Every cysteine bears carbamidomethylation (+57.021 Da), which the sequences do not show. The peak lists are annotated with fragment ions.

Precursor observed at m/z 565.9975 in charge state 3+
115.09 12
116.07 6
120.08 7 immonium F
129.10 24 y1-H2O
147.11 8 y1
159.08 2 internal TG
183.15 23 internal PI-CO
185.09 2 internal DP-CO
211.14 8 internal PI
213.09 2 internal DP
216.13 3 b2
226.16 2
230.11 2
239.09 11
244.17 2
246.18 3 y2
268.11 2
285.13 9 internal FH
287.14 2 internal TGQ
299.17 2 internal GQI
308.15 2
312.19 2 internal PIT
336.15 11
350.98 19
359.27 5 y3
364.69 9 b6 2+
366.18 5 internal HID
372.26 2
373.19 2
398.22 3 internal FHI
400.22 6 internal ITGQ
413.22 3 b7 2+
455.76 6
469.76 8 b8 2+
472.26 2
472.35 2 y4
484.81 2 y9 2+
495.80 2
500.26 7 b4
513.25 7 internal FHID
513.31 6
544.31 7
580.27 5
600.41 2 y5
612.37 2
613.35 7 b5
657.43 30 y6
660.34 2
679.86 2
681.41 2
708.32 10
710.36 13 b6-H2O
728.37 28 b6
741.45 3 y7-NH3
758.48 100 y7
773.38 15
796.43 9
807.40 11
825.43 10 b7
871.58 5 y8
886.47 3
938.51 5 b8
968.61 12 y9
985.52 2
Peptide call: SKFHIDPITGQIIVK
Probability correct: 99%
Alternatives: nothing close
Mods: none | Elemental formula: C79H130N20O21 | Calculated monoisotopic mass: 1694.9719 Da | Precursor error: -0.7 ppm | Intensity explained: 70% | Bonds covered: 12 of 14 | Source protein: Protocadherin alpha-4 (PCDHA4, Q9UN74) | Location: 291-305 | Species: Homo sapiens | Observed mass: 1694.971 Da | Residues the ladder does not order: S1-K2, F3-H4

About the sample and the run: The sample was prepared from Homo sapiens. Proteins were proteolysed with trypsin. The peptide ions were fragmented by HCD.